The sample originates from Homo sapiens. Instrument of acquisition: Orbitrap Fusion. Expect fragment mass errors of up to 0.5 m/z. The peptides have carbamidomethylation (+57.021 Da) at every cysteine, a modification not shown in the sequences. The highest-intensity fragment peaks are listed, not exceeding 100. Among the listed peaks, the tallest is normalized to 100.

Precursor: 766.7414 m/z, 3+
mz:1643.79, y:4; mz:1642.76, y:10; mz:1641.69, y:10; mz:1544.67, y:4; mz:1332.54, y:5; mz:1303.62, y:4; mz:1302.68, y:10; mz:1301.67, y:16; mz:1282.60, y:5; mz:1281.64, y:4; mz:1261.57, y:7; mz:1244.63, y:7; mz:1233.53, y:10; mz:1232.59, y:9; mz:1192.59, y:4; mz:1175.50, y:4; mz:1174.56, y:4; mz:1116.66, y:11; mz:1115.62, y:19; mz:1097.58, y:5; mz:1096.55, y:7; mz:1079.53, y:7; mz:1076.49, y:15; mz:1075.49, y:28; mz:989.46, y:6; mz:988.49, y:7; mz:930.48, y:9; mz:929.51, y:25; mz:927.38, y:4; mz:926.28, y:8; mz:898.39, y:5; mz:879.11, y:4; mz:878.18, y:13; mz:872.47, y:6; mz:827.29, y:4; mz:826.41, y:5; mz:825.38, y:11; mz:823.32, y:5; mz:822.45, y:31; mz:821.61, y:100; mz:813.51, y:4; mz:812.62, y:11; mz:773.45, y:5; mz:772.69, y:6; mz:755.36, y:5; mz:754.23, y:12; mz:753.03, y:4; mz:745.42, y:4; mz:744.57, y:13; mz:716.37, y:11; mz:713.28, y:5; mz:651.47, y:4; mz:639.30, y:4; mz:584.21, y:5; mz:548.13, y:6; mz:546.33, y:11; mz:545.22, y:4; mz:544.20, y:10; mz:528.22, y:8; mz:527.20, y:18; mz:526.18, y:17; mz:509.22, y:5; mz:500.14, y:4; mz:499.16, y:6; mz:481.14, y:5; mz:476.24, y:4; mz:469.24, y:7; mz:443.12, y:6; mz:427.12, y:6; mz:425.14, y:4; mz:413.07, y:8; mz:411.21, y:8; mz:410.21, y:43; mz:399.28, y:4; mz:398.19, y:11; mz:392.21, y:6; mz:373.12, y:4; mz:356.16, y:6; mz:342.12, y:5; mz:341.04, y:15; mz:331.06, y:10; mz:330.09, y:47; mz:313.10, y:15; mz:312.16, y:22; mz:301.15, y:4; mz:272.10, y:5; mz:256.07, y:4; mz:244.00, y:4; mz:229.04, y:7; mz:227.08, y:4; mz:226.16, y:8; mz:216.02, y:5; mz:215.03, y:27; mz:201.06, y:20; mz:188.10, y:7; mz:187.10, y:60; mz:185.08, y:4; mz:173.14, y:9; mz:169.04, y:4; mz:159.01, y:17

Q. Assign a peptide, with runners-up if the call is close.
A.
1) DVDLTLPGWGEWGGVGLK(+8.01)PSAK(+8.01) [98%]

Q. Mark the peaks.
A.
* 159.01 = imm(W)
* 187.10 = a2
* 215.03 = b2
* 226.16 = y2
* 312.16 = b3-H2O
* 313.10 = y3
* 330.09 = b3
* 392.21 = y4-H2O
* 410.21 = y4
* 411.21 = y4 iso1
* 425.14 = b4-H2O
* 443.12 = b4
* 526.18 = b5-H2O
* 544.20 = b5
* 545.22 = b5 iso1
* 546.33 = y5
* 639.30 = b6-H2O
* 716.37 = y7
* 744.57 = y14²⁺
* 754.23 = b7
* 755.36 = b7 iso1
* 812.62 = y16-H2O²⁺
* 821.61 = y16²⁺
* 872.47 = y9
* 878.18 = y17²⁺
* 929.51 = y10
* 930.48 = y10 iso1
* 1115.62 = y11
* 1116.66 = y11 iso1
* 1244.63 = y12
* 1301.67 = y13
* 1302.68 = y13 iso1
* 1544.67 = y15
* 1641.69 = y16
* 1642.76 = y16 iso1

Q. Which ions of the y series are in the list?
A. y2, y3, y4, y5, y7, y9, y10, y11, y12, y13, y14, y15, y16 and y17.

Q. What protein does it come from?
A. U3 small nucleolar RNA-associated protein 14 homolog A (UTP14A, Q9BVJ6), residues 623 to 644 (shared; other genes: 1).